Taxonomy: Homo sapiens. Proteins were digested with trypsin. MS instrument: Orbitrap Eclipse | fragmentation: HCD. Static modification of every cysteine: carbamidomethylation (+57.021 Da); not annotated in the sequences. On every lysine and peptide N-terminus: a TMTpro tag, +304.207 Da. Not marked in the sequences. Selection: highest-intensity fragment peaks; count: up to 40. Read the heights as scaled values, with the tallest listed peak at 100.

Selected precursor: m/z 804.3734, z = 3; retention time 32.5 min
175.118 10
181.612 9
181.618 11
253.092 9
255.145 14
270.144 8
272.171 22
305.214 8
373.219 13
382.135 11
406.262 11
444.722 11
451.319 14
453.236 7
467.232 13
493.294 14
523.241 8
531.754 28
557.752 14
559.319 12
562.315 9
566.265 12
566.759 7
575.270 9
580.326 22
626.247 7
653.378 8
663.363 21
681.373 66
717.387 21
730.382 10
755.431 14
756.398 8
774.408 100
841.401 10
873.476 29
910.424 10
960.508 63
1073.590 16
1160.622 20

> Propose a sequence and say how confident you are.
* TSSTCS(ph)NESLSVGGTSVTPR, 0.98

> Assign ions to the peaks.
175.12 y(1), 255.15 y(2)-NH3, 272.17 y(2), 305.21 whole tag, 373.22 y(3), 406.26 b(1), 493.29 b(2), 559.32 y(5), 562.32 b(3)-H2O, 580.33 b(3), 653.38 a(4), 663.36 b(4)-H2O, 681.37 b(4), 717.39 y(7), 756.40 y(8)-H2O, 774.41 y(8), 841.40 b(5), 873.48 y(9), 910.42 b(6)-H3PO4, 960.51 y(10), 1073.59 y(11), 1160.62 y(12)

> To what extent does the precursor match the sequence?
The calculated m/z comes out at 804.3742, for an error of -1.0 ppm.